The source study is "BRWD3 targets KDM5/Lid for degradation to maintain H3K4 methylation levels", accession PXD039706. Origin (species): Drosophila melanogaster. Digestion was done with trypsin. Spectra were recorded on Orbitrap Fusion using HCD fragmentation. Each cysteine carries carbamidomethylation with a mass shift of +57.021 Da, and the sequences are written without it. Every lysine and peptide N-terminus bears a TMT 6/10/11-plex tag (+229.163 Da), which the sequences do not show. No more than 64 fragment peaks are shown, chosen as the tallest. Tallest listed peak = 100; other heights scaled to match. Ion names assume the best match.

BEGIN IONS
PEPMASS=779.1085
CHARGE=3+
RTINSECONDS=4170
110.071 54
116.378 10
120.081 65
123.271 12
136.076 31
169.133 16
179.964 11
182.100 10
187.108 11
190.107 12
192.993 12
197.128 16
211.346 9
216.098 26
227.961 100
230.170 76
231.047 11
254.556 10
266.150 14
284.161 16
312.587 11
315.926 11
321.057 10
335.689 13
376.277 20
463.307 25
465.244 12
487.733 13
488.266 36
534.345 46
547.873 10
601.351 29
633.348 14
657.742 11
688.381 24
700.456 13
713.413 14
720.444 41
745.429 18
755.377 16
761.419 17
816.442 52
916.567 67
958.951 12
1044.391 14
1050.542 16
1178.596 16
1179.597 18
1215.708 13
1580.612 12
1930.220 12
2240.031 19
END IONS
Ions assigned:
376.277	y1
463.307	y2
534.345	y3
720.444	y5
916.567	y7
488.266	b3
601.351	b4
688.381	b5
816.442	b6
1050.542	b8
1178.596	b9
266.150	PVS-H2O internal
284.161	PVS internal
120.081	imm F
230.170	whole tag
1179.597	b9 iso1
Candidate: GSNLSQFSQLQPVSVASK (0.99)
PTMs: only the fixed ones
Theoretical neutral mass: 2334.2949 Da
Intensity explained: 48%
Bond coverage: 11 of 17
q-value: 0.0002
Species: Drosophila melanogaster
Residues whose order the peaks leave open: G1-N3, F7-S8, L10-Q11, P12-V13, S14-V15